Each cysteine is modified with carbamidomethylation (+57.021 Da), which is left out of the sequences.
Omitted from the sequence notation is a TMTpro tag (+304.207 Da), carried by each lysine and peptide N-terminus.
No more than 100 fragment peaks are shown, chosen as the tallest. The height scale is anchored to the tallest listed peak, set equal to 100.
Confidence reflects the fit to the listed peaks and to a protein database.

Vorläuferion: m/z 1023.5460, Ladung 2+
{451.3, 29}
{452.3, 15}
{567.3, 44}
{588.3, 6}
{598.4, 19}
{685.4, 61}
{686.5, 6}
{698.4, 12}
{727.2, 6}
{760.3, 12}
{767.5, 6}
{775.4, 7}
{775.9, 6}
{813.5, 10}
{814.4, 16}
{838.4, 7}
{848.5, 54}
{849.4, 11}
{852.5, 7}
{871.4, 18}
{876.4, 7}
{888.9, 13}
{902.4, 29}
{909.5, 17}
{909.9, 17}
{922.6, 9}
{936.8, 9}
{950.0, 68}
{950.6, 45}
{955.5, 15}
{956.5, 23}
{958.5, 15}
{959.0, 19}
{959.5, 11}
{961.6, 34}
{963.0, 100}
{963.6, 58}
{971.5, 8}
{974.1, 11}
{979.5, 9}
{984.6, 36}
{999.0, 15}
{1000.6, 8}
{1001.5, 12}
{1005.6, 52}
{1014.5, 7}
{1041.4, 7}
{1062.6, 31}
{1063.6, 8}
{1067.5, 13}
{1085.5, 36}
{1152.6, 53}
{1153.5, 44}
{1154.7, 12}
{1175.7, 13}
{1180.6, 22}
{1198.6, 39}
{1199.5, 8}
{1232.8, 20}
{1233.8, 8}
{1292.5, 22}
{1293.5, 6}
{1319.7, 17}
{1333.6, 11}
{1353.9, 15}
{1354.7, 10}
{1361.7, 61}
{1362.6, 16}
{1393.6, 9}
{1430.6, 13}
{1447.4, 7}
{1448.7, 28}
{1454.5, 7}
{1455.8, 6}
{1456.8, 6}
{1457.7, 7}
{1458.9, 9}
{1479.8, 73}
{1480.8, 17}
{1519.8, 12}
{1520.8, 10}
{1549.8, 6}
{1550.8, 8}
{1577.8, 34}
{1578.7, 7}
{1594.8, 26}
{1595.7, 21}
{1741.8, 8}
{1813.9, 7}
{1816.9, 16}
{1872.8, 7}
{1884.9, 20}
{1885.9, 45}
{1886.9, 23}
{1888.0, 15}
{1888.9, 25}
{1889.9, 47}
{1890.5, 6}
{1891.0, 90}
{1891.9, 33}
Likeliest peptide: FDCSGLTLYSFK (confidence 99%)
Modifications: only the fixed ones | Theoretical neutral mass: 2045.0789 Da | Intensity explained: 41% | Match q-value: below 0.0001 | Observed mass: 2045.077 Da
Assignments: 1479.8: y10+, 685.4: y3+, 1361.7: b9+, 848.5: y4+, 567.3: b2+, 1198.6: b8+, 1085.5: b7+, 984.6: b6+, 961.6: y5+, 1577.8: b11-H2O+ or y11-NH3+, 1062.6: y6+, 451.3: y1+, 1448.7: b10+, 1594.8: y11+, 956.5: a6+, 1180.6: b8-H2O+, 1232.8: y8+, 598.4: y2+, 871.4: b5+, 1480.8: y10+ M+1, 1319.7: y9+, 814.4: b4+, 1362.6: b9+ M+1, 452.3: b1+, 1175.7: y7+, 1067.5: b7-H2O+, 1430.6: b10-H2O+, 1333.6: a9+, 849.4: y4+ M+1, 1063.6: y6+ M+1, 1199.5: b8+ M+1, 1233.8: y8+ M+1, 1014.5: p-H2O++, 686.5: y3+ M+1, 727.2: b3+, 588.3: y7++

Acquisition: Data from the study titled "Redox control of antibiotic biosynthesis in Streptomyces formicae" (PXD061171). The sample analysed here came from Streptomyces formicae. Sample details: material: whole-cell biomass; medium: SFM agar; time: 5 days growth. Peptides were generated by digestion with trypsin. The spectra come from Orbitrap Eclipse, and fragmentation was by CID. Fragments were measured at unit resolution, so match them within 0.5 m/z.